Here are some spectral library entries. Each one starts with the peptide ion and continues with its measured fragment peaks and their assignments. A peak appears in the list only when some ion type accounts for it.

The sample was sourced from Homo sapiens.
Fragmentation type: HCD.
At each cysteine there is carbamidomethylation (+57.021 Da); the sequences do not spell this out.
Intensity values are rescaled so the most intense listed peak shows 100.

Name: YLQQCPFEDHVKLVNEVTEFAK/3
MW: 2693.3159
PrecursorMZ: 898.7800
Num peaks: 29
110.071 29 immonium H
120.081 28 immonium F
129.102 43 y1-H2O
130.086 11 y1-NH3
133.043 17 immonium C(cam)
136.076 100 immonium Y
147.113 25 y1
218.150 9 y2
242.149 13 internal LQ
249.159 92 a2
257.124 23 internal QQ
277.154 32 b2
365.219 21 y3
405.212 22 b3
533.273 10 b4
595.309 16 y5
725.328 8 internal PFEDHV
757.427 12 y13 2+
937.463 21 y8
1001.518 59 y17 2+
1036.529 15 y9
1073.022 9 y18-NH3 2+
1081.536 32 y18 2+
1137.052 31 y19-NH3 2+
1145.559 9 y19 2+
1149.612 17 y10
1201.083 30 y20-NH3 2+
1277.710 22 y11
1513.833 8 y13
Confidence: firm, 99%

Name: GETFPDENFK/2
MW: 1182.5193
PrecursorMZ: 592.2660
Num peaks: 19
102.055 16 immonium E
120.081 34 immonium F
129.102 22 y1-H2O
130.086 13 y1-NH3
147.113 26 y1
159.076 32 a2
187.071 46 b2
244.092 11 internal EN
270.108 36 b3-H2O
288.119 25 b3
342.129 10 internal PDE
375.176 24 y6 2+
456.172 12 internal PDEN
537.266 15 y4
603.243 10 internal PDENF
652.294 11 y5
749.346 100 y6
896.416 16 y7
997.462 10 y8
Confidence: firm, 99%